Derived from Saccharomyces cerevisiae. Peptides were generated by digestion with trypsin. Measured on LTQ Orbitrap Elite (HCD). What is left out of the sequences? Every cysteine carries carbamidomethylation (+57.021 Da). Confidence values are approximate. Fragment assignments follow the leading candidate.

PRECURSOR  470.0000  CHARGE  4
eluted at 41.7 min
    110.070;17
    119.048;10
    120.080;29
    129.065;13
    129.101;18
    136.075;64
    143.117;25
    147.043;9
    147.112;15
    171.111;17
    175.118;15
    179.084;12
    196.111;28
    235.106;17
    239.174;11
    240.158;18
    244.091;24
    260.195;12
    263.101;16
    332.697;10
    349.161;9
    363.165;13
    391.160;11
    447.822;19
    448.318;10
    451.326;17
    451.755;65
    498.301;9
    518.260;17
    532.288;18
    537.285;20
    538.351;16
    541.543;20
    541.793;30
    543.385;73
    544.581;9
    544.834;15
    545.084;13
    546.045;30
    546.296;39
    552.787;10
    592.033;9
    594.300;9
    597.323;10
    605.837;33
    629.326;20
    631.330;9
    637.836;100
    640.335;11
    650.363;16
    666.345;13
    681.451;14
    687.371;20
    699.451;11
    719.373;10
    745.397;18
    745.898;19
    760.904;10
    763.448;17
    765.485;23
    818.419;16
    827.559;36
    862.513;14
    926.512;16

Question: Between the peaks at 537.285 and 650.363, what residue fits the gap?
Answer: The two peaks differ by 113.078; this matches leucine or isoleucine (L/I), residue mass 113.084.

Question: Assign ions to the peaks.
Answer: 147.11 -> y1, 537.29 -> y4, 650.36 -> y5, 763.45 -> y6, 926.51 -> y7, 532.29 -> y8^2, 637.84 -> y10^2, 687.37 -> y11^2, 760.90 -> y12^2, 818.42 -> y13^2, 171.11 -> b2, 129.10 -> y1-H2O, 699.45 -> y6-CH4SO, 862.51 -> y7-CH4SO, 605.84 -> y10-CH4SO^2, 629.33 -> y10-NH3^2, 143.12 -> a2, 244.09 -> internal GAD, 349.16 -> internal PNH, 391.16 -> internal GADF, 110.07 -> immonium H, 120.08 -> immonium F, 136.08 -> immonium Y

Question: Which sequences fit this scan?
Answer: IGADFVPNHYILSM(+15.99)RK
Certainty: high, 99%

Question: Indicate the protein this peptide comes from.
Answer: Serine/threonine-protein kinase MEC1 (MEC1, P38111), residues 1656 to 1671.

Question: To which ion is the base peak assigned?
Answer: Ion y10^2 is the peak at m/z 637.836: the last 10 residues (PNHYILSMRK), charge 2+.

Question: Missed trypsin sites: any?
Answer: 1, on the C-terminal side of R15.

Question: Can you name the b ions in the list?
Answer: b2.